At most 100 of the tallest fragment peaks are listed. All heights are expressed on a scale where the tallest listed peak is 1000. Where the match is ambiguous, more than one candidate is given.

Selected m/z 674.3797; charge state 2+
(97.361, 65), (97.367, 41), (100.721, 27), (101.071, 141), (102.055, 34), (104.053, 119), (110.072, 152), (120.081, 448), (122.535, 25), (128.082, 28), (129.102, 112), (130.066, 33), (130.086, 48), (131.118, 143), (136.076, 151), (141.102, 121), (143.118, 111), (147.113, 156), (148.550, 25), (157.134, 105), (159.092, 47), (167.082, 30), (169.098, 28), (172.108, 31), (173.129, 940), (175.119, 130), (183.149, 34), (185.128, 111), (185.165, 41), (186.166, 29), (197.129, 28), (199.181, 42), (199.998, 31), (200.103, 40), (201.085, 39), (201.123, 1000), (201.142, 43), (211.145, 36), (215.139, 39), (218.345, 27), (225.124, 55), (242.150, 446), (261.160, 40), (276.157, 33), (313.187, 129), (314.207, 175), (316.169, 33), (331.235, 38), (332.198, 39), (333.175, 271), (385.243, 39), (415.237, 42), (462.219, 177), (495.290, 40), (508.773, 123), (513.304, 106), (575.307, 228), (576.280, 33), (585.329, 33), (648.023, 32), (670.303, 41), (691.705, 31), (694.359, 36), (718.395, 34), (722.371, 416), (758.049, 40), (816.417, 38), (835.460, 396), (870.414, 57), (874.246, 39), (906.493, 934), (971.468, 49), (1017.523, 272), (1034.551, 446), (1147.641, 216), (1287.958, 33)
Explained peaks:
* 147.11 = y1 +K
* 276.16 = y2 +E
* 333.18 = y3 +G
* 462.22 = y4 +E
* 575.31 = y5 +L
* 722.37 = y6 +F
* 835.46 = y7 +I
* 906.49 = y8 +A
* 1034.55 = y9 +Q
* 1147.64 = y10 +L
* 201.12 = b2 +SL
* 314.21 = b3 +L
* 513.30 = b5 +QA
* 129.10 = y1-H2O
* 130.09 = y1-NH3
* 1017.52 = y9-NH3
* 508.77 = y9-H2O^2
* 495.29 = b5-H2O
* 173.13 = a2
* 157.13 = int AI-CO
* 172.11 = int QA-CO
* 185.13 = int AI
* 200.10 = int QA
* 242.15 = int LQ
* 261.16 = int IF
* 313.19 = int LQA
* 332.20 = int AIF
* 101.07 = imm. Q
* 102.06 = imm. E
* 120.08 = imm. F
Ranked matches:
1. SLLQAIFLEGEK (prob. 0.99)
PTMs: none
Molecular formula: C62H102N14O19
Calculated mass: 1346.7446 Da
Explained intensity: 76%
Cleavages seen: 10 of 11
Neutral mass: 1346.745 Da
Cleavage: one end was not made by the enzyme
Stretches of unproven order: S1-L2

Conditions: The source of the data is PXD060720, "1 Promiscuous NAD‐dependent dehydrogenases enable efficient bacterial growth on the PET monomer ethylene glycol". The sample comes from Paracoccus denitrificans SD1. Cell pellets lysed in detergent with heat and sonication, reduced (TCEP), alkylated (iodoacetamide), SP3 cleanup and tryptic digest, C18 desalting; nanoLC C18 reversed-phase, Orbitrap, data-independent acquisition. The proteins were cleaved with trypsin. Instrument: Orbitrap Exploris 480, HCD.